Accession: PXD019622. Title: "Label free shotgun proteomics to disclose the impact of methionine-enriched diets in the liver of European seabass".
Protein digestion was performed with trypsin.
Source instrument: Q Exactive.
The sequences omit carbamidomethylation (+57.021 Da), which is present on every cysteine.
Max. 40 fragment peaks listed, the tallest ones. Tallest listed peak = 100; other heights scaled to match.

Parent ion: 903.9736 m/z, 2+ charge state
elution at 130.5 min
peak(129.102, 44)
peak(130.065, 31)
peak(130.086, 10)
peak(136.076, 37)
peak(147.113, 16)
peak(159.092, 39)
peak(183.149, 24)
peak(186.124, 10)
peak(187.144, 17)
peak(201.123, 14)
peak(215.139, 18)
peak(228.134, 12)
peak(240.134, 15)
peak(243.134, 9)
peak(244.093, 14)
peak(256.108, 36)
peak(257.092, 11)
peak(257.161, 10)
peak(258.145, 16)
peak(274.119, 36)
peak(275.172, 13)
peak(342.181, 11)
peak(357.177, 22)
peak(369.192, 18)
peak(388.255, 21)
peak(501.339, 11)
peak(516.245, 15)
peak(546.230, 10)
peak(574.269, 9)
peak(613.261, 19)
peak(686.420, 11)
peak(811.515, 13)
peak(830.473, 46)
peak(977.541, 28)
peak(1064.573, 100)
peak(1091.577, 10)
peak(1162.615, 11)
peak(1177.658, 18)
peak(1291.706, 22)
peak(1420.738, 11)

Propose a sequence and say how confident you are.
WSIENISFGSGGALLQK
Match confidence: 99%

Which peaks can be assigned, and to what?
| m/z | ion |
|---|---|
| 129.102 | y1-H2O |
| 130.086 | y1-NH3 |
| 147.113 | y1 |
| 159.092 | immonium W |
| 201.123 | int(SI) |
| 215.139 | int(IE-CO) |
| 228.134 | int(NI) |
| 243.134 | int(IE) |
| 244.093 | int(EN) |
| 256.108 | b2-H2O |
| 257.161 | y2-H2O |
| 258.145 | y2-NH3 |
| 274.119 | b2 |
| 275.172 | y2 |
| 357.177 | int(IEN) |
| 369.192 | b3-H2O |
| 388.255 | y3 |
| 501.339 | y4 |
| 516.245 | b4 |
| 613.261 | b5-NH3 |
| 686.420 | y7 |
| 830.473 | y9 |
| 977.541 | y10 |
| 1064.573 | y11 |
| 1177.658 | y12 |
| 1291.706 | y13 |
| 1420.738 | y14 |

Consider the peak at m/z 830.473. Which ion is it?
The peak at m/z 830.473 comes from y9, that is, the last 9 residues (GSGGALLQK), charge 1+.

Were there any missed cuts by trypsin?
Missed cleavages: none.

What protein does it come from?
Nicotinamide phosphoribosyltransferase (nampt1, A0A8C4IQ94), residues 356 to 372.